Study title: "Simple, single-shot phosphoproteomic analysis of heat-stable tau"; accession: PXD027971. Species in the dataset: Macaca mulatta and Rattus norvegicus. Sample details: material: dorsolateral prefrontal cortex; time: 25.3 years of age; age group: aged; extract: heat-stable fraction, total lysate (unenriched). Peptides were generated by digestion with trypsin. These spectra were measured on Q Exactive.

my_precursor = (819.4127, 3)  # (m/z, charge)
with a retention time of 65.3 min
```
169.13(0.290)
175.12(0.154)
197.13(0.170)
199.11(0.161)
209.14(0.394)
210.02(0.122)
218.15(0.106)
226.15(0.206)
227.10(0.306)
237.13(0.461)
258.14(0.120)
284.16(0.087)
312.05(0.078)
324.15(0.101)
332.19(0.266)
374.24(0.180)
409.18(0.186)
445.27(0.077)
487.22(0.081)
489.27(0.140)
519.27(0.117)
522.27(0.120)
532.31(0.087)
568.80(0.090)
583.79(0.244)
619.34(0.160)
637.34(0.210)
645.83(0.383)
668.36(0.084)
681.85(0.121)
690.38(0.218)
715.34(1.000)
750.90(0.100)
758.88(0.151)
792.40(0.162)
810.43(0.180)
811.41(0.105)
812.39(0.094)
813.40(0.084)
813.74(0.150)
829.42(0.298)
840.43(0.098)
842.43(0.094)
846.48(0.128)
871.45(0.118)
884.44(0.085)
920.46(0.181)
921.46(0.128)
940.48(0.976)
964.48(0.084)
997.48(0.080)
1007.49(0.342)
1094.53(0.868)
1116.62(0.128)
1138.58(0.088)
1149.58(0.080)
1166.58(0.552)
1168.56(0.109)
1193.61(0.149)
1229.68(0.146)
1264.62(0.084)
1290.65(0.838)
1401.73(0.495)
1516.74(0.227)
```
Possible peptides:
#1 GSEGRVEPKPEPVSSTEASSLGQK - 0.99
Elemental formula: C102H170N30O40
Theoretical neutral mass: 2455.2191 Da
Share of listed intensity explained: 65%
Observed mass: 2455.216 Da
Residues the ladder does not order: G1-R5, V6-E7, T16-E17, G22-K24
Interpreted peaks: int(PV-CO) (169.13); int(PV) (197.13); int(EP-CO) (199.11); int(PK) (226.15); int(EP) (227.10); y2-NH3 (258.14); int(PVS) (284.16); int(PEP) (324.15); y3 (332.19); y4 (445.27); b5 (487.22); b10++ (519.27); y5 (532.31); b11++ (583.79); y6 (619.34); y13++ (645.83); b13++ (681.85); y7 (690.38); b7 (715.34); y15++ (758.88); b8 (812.39); precursor-H2O+++ (813.40); precursor-NH3+++ (813.74); y17++ (871.45); y9 (920.46); b9 (940.48); b20-H2O++ (997.48); y10 (1007.49); y11 (1094.53); a11 (1138.58); b11 (1166.58); y12 (1193.61); y13 (1290.65); y15 (1516.74)
Looks chimeric with: HVGDLGNVTAGKDGVAK/2 at m/z 819.44, with y2 (218.15); b2 (237.13); y4 (374.24); b4 (409.18); y5 (489.27); b5 (522.27); b8 (792.40); b10 (964.48); y13 (1229.68); b13 (1264.62); y15 (1401.73)